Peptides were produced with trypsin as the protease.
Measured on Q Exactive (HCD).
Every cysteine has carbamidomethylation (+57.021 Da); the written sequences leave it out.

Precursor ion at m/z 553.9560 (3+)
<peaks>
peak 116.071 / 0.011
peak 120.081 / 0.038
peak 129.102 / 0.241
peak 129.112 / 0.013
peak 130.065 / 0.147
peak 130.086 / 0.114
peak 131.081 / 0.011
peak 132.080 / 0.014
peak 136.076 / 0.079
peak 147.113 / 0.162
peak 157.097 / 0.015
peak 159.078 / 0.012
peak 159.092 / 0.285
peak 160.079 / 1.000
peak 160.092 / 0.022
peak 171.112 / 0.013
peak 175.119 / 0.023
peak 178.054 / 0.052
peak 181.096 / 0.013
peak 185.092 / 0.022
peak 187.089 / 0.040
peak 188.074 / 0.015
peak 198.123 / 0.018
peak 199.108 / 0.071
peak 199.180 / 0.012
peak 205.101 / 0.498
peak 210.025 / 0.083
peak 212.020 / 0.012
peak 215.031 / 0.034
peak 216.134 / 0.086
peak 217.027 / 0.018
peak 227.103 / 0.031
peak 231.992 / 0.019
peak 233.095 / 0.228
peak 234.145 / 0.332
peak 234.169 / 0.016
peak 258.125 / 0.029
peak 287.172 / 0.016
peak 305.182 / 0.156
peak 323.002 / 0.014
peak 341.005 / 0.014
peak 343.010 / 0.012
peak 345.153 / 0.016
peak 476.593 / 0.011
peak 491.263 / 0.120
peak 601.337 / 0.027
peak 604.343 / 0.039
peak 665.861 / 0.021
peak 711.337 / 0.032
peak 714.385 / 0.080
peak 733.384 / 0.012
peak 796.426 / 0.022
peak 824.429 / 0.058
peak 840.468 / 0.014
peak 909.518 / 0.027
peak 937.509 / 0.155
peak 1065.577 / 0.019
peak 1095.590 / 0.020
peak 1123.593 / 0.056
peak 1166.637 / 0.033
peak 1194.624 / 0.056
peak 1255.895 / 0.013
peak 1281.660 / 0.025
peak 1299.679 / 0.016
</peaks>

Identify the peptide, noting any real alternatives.
MTPEERAQLLWASK
Conf.: very strong, 99%

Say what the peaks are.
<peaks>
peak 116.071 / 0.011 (?)
peak 120.081 / 0.038 (?)
peak 129.102 / 0.241 (y1-H2O)
peak 129.112 / 0.013 (imm R)
peak 130.065 / 0.147 (?)
peak 130.086 / 0.114 (y1-NH3)
peak 131.081 / 0.011 (?)
peak 132.080 / 0.014 (?)
peak 136.076 / 0.079 (?)
peak 147.113 / 0.162 (y1)
peak 157.097 / 0.015 (?)
peak 159.078 / 0.012 (?)
peak 159.092 / 0.285 (imm W)
peak 160.079 / 1.000 (?)
peak 160.092 / 0.022 (?)
peak 171.112 / 0.013 (internal TP-CO)
peak 175.119 / 0.023 (?)
peak 178.054 / 0.052 (?)
peak 181.096 / 0.013 (internal TP-H2O)
peak 185.092 / 0.022 (?)
peak 187.089 / 0.040 (?)
peak 188.074 / 0.015 (?)
peak 198.123 / 0.018 (?)
peak 199.108 / 0.071 (internal TP)
peak 199.180 / 0.012 (?)
peak 205.101 / 0.498 (a2)
peak 210.025 / 0.083 (?)
peak 212.020 / 0.012 (?)
peak 215.031 / 0.034 (?)
peak 216.134 / 0.086 (y2-H2O)
peak 217.027 / 0.018 (?)
peak 227.103 / 0.031 (internal PE)
peak 231.992 / 0.019 (?)
peak 233.095 / 0.228 (b2)
peak 234.145 / 0.332 (y2)
peak 234.169 / 0.016 (?)
peak 258.125 / 0.029 (internal WA)
peak 287.172 / 0.016 (y3-H2O)
peak 305.182 / 0.156 (y3)
peak 323.002 / 0.014 (?)
peak 341.005 / 0.014 (?)
peak 343.010 / 0.012 (?)
peak 345.153 / 0.016 (internal WAS)
peak 476.593 / 0.011 (y12^3)
peak 491.263 / 0.120 (y4)
peak 601.337 / 0.027 (y10^2)
peak 604.343 / 0.039 (y5)
peak 665.861 / 0.021 (y11^2)
peak 711.337 / 0.032 (internal PEERAQ)
peak 714.385 / 0.080 (y12^2)
peak 733.384 / 0.012 (?)
peak 796.426 / 0.022 (?)
peak 824.429 / 0.058 (?)
peak 840.468 / 0.014 (?)
peak 909.518 / 0.027 (?)
peak 937.509 / 0.155 (?)
peak 1065.577 / 0.019 (?)
peak 1095.590 / 0.020 (?)
peak 1123.593 / 0.056 (?)
peak 1166.637 / 0.033 (?)
peak 1194.624 / 0.056 (?)
peak 1255.895 / 0.013 (?)
peak 1281.660 / 0.025 (?)
peak 1299.679 / 0.016 (?)
</peaks>